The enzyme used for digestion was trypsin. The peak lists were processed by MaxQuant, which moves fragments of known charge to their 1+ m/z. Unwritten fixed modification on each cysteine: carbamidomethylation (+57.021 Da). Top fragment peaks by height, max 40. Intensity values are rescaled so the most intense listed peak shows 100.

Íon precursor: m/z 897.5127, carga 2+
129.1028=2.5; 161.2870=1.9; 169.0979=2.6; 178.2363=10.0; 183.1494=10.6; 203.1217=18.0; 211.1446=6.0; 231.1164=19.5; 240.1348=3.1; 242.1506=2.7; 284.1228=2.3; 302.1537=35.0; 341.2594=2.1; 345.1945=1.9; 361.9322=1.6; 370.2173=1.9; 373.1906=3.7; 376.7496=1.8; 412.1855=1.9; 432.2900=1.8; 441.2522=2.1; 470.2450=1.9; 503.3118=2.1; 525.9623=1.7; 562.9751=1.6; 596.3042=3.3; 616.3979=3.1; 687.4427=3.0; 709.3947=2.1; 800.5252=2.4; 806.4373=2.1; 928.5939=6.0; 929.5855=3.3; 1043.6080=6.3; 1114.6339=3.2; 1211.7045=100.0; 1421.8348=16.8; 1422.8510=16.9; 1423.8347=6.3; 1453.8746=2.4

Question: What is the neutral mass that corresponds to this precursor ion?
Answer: With 1.00728 as the proton mass, (m/z − 1.00728) × 2 = 1793.011 Da.

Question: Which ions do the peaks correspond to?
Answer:
432.2900 → y(4)
503.3118 → y(5) +A
616.3979 → y(6) +L
687.4427 → y(7) +A
800.5252 → y(8) +L
928.5939 → y(10) +GA
1043.6080 → y(11) +D
1114.6339 → y(12) +A
1211.7045 → y(13) +P
1421.8348 → y(15) +PL
231.1164 → b(2) +MV
302.1537 → b(3) +A
373.1906 → b(4) +A
470.2450 → b(5) +P
129.1028 → y(1)-H2O
203.1217 → a(2)
345.1945 → a(4)
169.0979 → internal AP
183.1494 → internal PL-CO
211.1446 → internal PL
240.1348 → internal AAP
242.1506 → internal VAA
284.1228 → internal PAD
412.1855 → internal PADGA

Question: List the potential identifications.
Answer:
1. MVAAPLPADGALALAATLK | 99%

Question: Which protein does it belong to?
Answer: N-terminal acetyltransferase B complex subunit MDM20 homolog (LOC113502879, A0A7E5WIA1, Trichoplusia ni), residues 409 to 427.

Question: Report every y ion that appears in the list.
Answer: y4, y5, y6, y7, y8, y10, y11, y12, y13 and y15.

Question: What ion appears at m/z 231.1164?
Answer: m/z 231.1164: b(2), the first 2 residues (MV), charge 1+.

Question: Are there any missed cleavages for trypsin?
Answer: No missed cleavages.